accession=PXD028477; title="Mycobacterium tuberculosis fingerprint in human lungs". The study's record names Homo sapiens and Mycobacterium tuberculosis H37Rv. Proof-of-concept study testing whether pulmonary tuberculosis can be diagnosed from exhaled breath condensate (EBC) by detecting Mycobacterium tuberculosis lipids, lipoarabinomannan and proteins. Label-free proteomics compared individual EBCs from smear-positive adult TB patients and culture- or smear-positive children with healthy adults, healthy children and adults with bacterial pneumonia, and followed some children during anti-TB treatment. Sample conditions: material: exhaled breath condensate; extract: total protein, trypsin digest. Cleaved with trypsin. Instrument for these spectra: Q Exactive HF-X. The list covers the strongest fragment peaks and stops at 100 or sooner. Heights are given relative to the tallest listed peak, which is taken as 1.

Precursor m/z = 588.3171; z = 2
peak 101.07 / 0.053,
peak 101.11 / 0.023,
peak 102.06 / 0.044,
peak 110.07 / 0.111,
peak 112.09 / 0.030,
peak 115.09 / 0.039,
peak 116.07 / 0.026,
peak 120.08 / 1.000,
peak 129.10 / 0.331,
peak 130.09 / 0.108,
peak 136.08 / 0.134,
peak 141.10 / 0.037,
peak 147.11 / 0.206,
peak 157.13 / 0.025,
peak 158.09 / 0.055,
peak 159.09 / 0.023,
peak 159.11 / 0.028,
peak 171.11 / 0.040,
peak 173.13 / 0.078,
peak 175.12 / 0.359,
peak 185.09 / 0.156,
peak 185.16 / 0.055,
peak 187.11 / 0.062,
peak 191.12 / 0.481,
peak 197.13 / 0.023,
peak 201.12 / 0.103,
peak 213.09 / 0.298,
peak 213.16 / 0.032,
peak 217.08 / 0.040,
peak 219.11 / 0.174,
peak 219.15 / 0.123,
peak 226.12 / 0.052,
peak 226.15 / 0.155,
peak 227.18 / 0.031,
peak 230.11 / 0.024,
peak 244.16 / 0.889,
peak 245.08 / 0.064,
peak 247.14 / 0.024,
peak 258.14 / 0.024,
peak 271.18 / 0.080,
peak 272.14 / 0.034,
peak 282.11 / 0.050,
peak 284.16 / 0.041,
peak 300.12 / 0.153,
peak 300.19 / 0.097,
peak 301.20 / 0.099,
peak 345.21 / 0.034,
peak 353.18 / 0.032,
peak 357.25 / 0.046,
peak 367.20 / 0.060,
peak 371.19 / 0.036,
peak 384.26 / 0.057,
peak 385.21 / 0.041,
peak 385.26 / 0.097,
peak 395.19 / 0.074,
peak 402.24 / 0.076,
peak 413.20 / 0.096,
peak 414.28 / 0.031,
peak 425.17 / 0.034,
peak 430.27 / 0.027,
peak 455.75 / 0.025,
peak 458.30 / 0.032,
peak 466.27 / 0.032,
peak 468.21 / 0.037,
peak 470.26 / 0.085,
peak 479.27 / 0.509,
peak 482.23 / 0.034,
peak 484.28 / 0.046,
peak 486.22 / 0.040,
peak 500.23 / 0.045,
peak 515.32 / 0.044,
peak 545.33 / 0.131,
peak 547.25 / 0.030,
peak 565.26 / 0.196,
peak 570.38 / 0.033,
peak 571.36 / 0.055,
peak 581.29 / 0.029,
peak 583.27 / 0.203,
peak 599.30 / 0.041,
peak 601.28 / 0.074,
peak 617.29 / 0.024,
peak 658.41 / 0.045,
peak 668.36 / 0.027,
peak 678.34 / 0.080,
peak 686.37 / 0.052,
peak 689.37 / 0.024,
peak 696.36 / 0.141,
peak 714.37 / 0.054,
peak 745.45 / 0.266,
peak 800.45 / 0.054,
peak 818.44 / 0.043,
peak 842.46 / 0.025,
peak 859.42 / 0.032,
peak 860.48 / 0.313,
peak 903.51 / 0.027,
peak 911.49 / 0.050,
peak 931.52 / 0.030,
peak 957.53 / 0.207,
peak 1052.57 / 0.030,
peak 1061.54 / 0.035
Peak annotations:
- y1 +K, 147.11
- y2 +P, 244.16
- y3 +I, 357.25
- y4 +T, 458.30
- y5 +S, 545.33
- y6 +L, 658.41
- y7 +S, 745.45
- y8 +D, 860.48
- y9 +P, 957.53
- y9²⁺, 479.27
- b2 +FA, 219.11
- y1-H2O, 129.10
- y1-NH3, 130.09
- y2-H2O, 226.15
- y8-H2O, 842.46
- y9-H2O²⁺, 470.26
- a2, 191.12
- int(SL-CO), 173.13
- int(PD-CO), 185.09
- int(SL), 201.12
- int(PD), 213.09
- int(PDS-H2O), 282.11
- int(PDS), 300.12
- int(PDSL), 413.20
- int(PDSLS), 500.23
- int(PDSLST), 601.28
- immonium K, 101.11
- immonium F, 120.08
Rank 1: FAPDSLSTIPK
Est. probability: 99%
Other possibilities: -
PTMs: none | Elemental formula: C54H86N12O17 | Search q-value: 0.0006 | Source protein: Inter-alpha-trypsin inhibitor heavy chain H4 (ITIH4, Q3T052) | Protein positions: 264-274 | Neutral mass: 1174.620 Da | Cleavage: one end was not made by the enzyme | Order taken from the database: F1-A2